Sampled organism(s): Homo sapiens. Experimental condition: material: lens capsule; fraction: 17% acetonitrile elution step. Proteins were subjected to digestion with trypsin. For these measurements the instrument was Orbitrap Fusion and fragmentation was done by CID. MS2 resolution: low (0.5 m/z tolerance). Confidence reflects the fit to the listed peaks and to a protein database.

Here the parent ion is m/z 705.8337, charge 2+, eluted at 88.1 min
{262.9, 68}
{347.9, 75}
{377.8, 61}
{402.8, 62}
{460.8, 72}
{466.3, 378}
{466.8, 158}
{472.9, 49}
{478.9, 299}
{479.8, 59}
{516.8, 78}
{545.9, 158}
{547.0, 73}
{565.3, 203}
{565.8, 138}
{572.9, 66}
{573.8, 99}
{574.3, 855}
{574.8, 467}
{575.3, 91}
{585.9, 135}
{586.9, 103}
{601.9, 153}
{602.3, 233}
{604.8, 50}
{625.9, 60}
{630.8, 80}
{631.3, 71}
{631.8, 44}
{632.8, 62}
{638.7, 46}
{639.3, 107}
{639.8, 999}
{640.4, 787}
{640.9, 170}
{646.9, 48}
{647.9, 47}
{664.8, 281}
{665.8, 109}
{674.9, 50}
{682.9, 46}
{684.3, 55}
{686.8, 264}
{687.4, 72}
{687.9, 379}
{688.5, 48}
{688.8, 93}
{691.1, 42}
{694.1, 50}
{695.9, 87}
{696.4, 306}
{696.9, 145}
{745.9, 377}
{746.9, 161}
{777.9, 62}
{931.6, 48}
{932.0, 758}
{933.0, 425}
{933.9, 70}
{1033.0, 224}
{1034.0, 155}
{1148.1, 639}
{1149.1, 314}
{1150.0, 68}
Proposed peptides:
1. [TMT6plex]-NEC[Carbamidomethyl]LWTDML, confident
Mods: a TMT 6/10/11-plex tag on the N-terminus and carbamidomethylation on C3
Calculated monoisotopic mass: 1409.6522 Da
Intensity explained: 38%
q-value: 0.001
Organism: Homo sapiens
Neutral mass: 1409.653 Da
Peak identities: y2 262.9 | y3 377.8 | y4 478.9 | y5 664.8 | y6 777.9 | b2 472.9 | b3 632.8 | b4 745.9 | b5 932.0 | b6 1033.0 | b7 1148.1 | y4-18 460.8 | y5-18 646.9 | a3 604.8 | prec-18^2+ 696.4 | y4 M+1 479.8 | y5 M+1 665.8 | b4 M+1 746.9 | b5 M+1 933.0 | b6 M+1 1034.0 | b7 M+1 1149.1